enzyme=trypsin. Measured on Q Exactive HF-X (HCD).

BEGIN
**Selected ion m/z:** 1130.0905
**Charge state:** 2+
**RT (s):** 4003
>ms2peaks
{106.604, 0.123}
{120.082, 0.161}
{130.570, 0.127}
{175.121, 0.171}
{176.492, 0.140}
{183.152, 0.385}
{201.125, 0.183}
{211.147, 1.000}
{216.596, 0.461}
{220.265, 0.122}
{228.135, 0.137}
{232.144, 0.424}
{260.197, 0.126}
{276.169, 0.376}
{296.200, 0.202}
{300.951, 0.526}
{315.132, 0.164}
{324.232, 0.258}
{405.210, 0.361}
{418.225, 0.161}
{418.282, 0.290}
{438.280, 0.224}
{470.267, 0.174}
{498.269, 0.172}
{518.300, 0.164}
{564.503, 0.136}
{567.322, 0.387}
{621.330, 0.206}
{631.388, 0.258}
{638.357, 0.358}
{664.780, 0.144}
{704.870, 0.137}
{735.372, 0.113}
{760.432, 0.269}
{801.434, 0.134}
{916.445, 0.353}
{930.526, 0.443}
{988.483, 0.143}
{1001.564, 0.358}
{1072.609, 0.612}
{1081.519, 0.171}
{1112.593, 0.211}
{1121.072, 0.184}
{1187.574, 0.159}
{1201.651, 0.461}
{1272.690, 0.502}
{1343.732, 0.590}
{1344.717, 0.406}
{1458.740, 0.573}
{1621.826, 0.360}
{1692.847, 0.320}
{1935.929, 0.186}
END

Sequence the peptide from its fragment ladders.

The precursor sits at m/z 1130.0905 with charge 2+, so the neutral mass is 2258.166 Da.

Stepping through the y ions from the C-terminus, beginning from water plus a proton (19.018):
y1 175.121: +156.103 = R
y2 276.169: +101.048 = T
y3 405.210: +129.041 = E
y4 518.300: +113.090 = L/I
y5 631.388: +113.088 = L/I
y6 760.432: +129.044 = E
y8 930.526: +170.094 = a gap, perhaps A + V, or G + L/I
y9 1001.564: +71.038 = A
y10 1072.609: +71.045 = A
y11 1201.651: +129.042 = E
y12 1272.690: +71.039 = A
y13 1343.732: +71.042 = A
y14 1458.740: +115.008 = D
y16 1692.847: +234.107 = a gap, perhaps A + Y, or F + S, or H + P
y18 1935.929: +243.082 = a gap, perhaps D + Q, or E + N, or G + W
Going from the last y ion to the whole peptide (MH+): 323.24 = an open gap

b ladder as read from the N-terminus, with a proton (1.007) as the base:
b2 211.147: +210.140 = a gap, perhaps L/I + P
b3 324.232: +113.085 = L/I
b4 438.280: +114.048 = N
b5 567.322: +129.042 = E
b6 638.357: +71.035 = A
b7 801.434: +163.077 = Y
b8 916.445: +115.011 = D
b? 1187.574: +271.129 = a gap, perhaps D + R

These singly charged ions give only part of the sequence: <210.140>LNEAYDAAEAA<170.094>ELLETR. Read L as L or I.

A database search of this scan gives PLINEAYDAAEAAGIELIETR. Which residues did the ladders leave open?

PL accounts for the 210.140 gap (calc. 210.137).
GI accounts for the 170.094 gap (calc. 170.106).
Peptide mass: 2258.143 Da (calculated).

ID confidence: 99%
Annotation: {"175.121": "y1", "183.152": "a2", "211.147": "b2", "228.135": "int(IN)", "276.169": "y2", "315.132": "int(NEA)", "324.232": "b3", "405.210": "y3", "438.280": "b4", "470.267": "int(LINE)", "518.300": "y4", "567.322": "b5", "621.330": "b6-NH3", "631.388": "y5", "638.357": "b6", "760.432": "y6", "801.434": "b7", "916.445": "b8", "930.526": "y8", "1001.564": "y9", "1072.609": "y10", "1121.072": "parent-H2O 2+", "1187.574": "b11", "1201.651": "y11", "1272.690": "y12", "1343.732": "y13", "1458.740": "y14", "1621.826": "y15", "1692.847": "y16", "1935.929": "y18"}